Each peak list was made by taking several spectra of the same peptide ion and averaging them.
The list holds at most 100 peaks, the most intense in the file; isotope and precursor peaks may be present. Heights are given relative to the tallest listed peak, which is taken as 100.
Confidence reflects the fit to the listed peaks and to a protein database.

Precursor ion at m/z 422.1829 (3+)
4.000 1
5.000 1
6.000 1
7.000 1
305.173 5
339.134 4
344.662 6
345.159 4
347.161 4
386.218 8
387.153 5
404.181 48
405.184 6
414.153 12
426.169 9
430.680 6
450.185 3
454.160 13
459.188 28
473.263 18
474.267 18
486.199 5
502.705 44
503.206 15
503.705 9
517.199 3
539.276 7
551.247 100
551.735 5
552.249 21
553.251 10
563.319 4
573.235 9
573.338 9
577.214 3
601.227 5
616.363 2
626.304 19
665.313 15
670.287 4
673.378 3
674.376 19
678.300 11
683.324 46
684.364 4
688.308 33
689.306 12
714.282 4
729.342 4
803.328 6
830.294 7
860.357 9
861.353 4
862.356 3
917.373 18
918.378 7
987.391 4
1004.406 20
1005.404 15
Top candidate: YPSGGDHFGGDR - 99%
Chemical formula: C54H73N17O19; Calculated monoisotopic mass: 1263.5269 Da; Intensity explained: 65%; Backbone bonds with an ion: 8 of 11
Assigned peaks:
y(6)^2 344.66
y(6)^2+i 345.16
y(3) 347.16
b(4)-H2O 387.15
y(4) 404.18
y(4)+i 405.18
int PSGGD 414.15
y(8)^2 430.68
y(9)-H2O^2 450.19
y(9)^2 459.19
y(10)^2 502.71
y(10)^2+i 503.21
y(10)^2+2i 503.71
y(5) 551.25
y(5)+i 552.25
y(5)+2i 553.25
b(6) 577.21
y(6)-H2O 670.29
y(6) 688.31
y(6)+i 689.31
b(7) 714.28
y(7) 803.33
y(8) 860.36
y(8)+i 861.35
y(8)+2i 862.36
y(9) 917.37
y(9)+i 918.38
y(10)-NH3 987.39
y(10) 1004.41
y(10)+i 1005.40

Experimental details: The sample was obtained from Zea mays. Frag. method: CID.